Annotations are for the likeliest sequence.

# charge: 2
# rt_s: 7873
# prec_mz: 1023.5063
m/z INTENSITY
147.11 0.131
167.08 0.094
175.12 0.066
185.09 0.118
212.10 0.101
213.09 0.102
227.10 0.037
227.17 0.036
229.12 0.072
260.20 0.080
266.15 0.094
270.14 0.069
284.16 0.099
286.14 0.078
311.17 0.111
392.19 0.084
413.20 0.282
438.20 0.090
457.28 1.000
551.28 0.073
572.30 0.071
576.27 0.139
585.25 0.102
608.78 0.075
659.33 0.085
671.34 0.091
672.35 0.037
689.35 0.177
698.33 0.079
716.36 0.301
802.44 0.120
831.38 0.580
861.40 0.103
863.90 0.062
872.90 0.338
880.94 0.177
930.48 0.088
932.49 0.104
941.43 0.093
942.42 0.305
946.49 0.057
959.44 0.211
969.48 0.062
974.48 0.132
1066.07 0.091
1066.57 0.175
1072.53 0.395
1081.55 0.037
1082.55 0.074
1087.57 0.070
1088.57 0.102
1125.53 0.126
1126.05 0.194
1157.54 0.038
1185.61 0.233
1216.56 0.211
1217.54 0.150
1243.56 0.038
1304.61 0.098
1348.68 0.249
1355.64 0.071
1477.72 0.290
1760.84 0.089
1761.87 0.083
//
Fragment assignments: 147.11 (y(1)), 457.28 (y(4)), 572.30 (y(5)), 659.33 (y(6)), 716.36 (y(7)), 831.38 (y(8)), 959.44 (y(9)), 1072.53 (y(10)), 1185.61 (y(11)), 1348.68 (y(12)), 1477.72 (y(13)), 880.94 (y(16)^2), 286.14 (b(3)), 698.33 (b(7)), 861.40 (b(8)), 974.48 (b(9)), 1087.57 (b(10)), 941.43 (y(9)-H2O), 942.42 (y(9)-NH3), 551.28 (b(6)-H2O), 946.49 (a(9)), 167.08 (int PS-H2O), 185.09 (int PS), 212.10 (int PN), 213.09 (int DP), 227.17 (int LL), 229.12 (int DI), 266.15 (int PSV-H2O), 284.16 (int PSV), 311.17 (int PNV), 413.20 (int DIPS), 576.27 (int PSVEY), 689.35 (int PSVEYL)
Best hit: GDIPSVEYLLQN(deam)GSDPNVK, almost certain, 99%
Modified residues: deamidation on N12
Elemental formula: C89H140N22O33
Precursor mass error: +1.3 ppm
Matched intensity: 67%
Bond coverage: 12 of 18
Organism: Homo sapiens
Residues whose order the peaks leave open: G1-I3, P4-V6, P16-V18

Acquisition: Taxon: Homo sapiens. Conditions of this sample: strain: LoVo. Digested with trypsin. Fragmentation method: HCD.